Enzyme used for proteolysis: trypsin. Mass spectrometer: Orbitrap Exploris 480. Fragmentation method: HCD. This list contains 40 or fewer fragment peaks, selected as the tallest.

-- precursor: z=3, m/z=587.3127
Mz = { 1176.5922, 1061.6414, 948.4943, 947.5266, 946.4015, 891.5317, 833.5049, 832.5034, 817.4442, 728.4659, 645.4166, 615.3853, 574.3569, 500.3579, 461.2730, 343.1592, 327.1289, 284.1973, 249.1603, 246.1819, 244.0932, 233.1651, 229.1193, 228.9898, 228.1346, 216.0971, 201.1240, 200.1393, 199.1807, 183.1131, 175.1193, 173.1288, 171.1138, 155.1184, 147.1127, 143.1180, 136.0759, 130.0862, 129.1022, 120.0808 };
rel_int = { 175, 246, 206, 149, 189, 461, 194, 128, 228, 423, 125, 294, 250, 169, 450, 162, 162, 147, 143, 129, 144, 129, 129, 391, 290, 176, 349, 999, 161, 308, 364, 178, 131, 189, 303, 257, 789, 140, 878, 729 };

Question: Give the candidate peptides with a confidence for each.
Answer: NLDIKEVMNEISGAVK
Reliability: secure

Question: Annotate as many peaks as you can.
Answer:
129.1022  y1-H2O
130.0862  y1-NH3
147.1127  y1
200.1393  a2
216.0971  int. SGA
228.1346  b2
246.1819  y2
343.1592  b3
461.2730  y5
574.3569  y6
817.4442  y8
948.4943  y9
1176.5922  y11

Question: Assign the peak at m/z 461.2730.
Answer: Peak m/z 461.2730 -> y5: the last 5 residues (SGAVK), charge 1+.

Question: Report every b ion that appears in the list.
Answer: b2 and b3.

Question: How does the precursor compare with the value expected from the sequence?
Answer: theoretical_mz=587.3135; error=-1.3 ppm.